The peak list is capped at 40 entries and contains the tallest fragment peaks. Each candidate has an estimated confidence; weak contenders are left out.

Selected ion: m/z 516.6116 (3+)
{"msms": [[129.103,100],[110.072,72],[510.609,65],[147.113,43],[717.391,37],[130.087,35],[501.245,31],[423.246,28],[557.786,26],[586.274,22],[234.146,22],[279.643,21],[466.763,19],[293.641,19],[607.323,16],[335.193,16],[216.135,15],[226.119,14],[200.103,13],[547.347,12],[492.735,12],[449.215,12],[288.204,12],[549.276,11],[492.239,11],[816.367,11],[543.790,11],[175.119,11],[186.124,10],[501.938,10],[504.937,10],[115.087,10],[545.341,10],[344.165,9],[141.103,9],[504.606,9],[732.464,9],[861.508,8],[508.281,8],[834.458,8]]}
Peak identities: y1 = 147.113, y2 = 234.146, y3 = 335.193, y5 = 547.347, y6 = 732.464, y7 = 861.508, b3 = 449.215, b4 = 586.274, b4²⁺ = 293.641, b5²⁺ = 344.165, b6 = 816.367, b7²⁺ = 501.245, b8²⁺ = 557.786, b9²⁺ = 607.323, y1-H2O = 129.103, y1-NH3 = 130.087, y2-H2O = 216.135, b7-H2O²⁺ = 492.239, b7-NH3²⁺ = 492.735, b8-NH3²⁺ = 549.276, precursor-H2O³⁺ = 510.609, imm. H = 110.072
Sequence: REYHTEK(cam)LVTSK
Conf.: highly likely
Lower-ranked matches: -
Formula: C67H110N20O22; Calculated mass: 1546.8104 Da; Bond coverage: 9 of 11; Species: Homo sapiens; Observed mass: 1546.813 Da; Order not fixed by the main ion series: R1-Y3

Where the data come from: Organisms in this study: Homo sapiens and Mycobacterium tuberculosis H37Rv. The sample: material: exhaled breath condensate; extract: total protein, trypsin digest. Digestion enzyme: trypsin. Acquired on Q Exactive HF-X.